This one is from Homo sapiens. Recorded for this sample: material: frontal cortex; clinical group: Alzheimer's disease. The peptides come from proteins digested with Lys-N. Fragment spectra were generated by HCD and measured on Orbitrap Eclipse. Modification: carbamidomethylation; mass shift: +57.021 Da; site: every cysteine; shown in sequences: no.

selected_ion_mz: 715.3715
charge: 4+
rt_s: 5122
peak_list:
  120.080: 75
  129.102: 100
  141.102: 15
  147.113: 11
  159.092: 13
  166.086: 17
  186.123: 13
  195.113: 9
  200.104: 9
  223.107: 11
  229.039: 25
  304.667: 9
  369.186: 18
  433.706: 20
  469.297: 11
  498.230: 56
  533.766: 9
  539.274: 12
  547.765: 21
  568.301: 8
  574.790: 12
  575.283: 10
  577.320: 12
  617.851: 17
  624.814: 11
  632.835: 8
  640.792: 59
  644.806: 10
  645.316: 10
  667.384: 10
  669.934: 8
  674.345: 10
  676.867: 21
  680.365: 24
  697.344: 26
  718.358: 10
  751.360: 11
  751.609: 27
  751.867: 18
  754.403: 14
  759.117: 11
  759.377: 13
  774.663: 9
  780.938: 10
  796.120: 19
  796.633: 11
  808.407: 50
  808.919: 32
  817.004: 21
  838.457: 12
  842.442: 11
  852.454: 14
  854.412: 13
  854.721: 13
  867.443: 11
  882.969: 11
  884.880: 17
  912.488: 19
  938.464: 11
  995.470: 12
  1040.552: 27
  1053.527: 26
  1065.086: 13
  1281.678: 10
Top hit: LRSNHEEEVADLLAQIQASHITVER (99%)
Formula: C121H200N38O42
Theoretical neutral mass: 2857.4682 Da
Explained intensity: 31%
Bonds covered: 13 of 24
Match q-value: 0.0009
From protein: Neurofilament medium polypeptide (NEFM, P07197)
Residues: 234-258
Observed mass: 2857.457 Da
Assigned peaks:
912.49: y8
1040.55: y9
577.32: y10^2
1281.68: y11
676.87: y12^2
882.97: y16^2
304.67: b5^2
369.19: b6^2
433.71: b7^2
995.47: b8
498.23: b8^2
547.77: b9^2
640.79: b11^2
697.34: b12^2
852.45: b23^3
632.84: y11-NH3^2
780.94: y14-H2O^2
838.46: y15-H2O^2